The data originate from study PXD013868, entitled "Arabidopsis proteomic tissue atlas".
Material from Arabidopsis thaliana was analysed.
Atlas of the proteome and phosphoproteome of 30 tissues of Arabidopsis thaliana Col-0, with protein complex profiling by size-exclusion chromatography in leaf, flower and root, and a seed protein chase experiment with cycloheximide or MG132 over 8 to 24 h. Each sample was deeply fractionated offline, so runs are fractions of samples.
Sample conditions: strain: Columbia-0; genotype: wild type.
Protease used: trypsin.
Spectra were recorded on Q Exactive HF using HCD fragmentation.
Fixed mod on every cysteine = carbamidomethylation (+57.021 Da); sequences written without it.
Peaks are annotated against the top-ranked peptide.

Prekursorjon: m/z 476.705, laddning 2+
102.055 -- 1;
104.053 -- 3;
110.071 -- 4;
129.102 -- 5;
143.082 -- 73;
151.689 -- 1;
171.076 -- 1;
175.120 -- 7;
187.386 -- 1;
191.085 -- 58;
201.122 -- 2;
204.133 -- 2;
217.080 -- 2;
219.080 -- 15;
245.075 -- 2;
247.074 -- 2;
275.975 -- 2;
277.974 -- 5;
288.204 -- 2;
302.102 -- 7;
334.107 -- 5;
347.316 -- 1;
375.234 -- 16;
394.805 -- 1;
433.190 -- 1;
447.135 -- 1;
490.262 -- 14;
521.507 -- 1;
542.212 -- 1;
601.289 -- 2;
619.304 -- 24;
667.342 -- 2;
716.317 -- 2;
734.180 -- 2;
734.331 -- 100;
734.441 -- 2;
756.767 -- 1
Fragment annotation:
  102.055 immonium E
  104.053 immonium M
  175.120 y1
  219.080 a2
  247.074 b2
  288.204 y2
  334.107 b3
  601.289 y5-H2O
  619.304 y5
Candidates, best first:
1) MDSDSELR: 95%
Mods: none
Molecular formula: C36H61N11O17S
Explained intensity: 16%
Backbone bonds with an ion: 4 of 7